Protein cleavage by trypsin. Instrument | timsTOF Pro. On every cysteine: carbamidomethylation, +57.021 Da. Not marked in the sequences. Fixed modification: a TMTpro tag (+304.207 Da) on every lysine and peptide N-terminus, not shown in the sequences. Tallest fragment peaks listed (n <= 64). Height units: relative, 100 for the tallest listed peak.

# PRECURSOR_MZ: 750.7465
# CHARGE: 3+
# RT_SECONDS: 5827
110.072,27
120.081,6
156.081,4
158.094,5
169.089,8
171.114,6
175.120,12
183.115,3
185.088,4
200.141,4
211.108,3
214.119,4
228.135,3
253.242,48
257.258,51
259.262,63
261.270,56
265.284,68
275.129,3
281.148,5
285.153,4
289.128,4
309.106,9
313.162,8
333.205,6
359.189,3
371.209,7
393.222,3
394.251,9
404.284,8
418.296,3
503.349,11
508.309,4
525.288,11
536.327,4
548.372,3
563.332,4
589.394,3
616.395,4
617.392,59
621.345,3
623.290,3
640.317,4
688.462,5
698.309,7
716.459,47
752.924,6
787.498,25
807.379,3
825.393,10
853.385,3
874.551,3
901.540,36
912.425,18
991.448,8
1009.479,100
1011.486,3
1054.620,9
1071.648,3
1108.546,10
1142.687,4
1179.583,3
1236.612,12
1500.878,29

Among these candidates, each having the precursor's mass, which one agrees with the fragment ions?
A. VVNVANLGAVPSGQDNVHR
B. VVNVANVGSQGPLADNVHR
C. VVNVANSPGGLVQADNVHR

A, which is VVNVANLGAVPSGQDNVHR.

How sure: firm, 99%
Fragment assignments:
- immonium H, 110.07
- y1-NH3, 158.09
- VA internal, 171.11
- y1, 175.12
- NL-CO internal, 200.14
- VN internal, 214.12
- NL internal, 228.14
- NVA internal, 285.15
- b1, 404.28
- b2, 503.35
- y4, 525.29
- a3, 589.39
- b3, 617.39
- y5-NH3, 623.29
- y5, 640.32
- a4, 688.46
- b4, 716.46
- b5, 787.50
- y7-H2O, 807.38
- y7, 825.39
- b6, 901.54
- y8, 912.43
- y9, 1009.48
- b8-NH3, 1054.62
- b8, 1071.65
- y10, 1108.55
- b9, 1142.69
- y11, 1179.58
- y12, 1236.61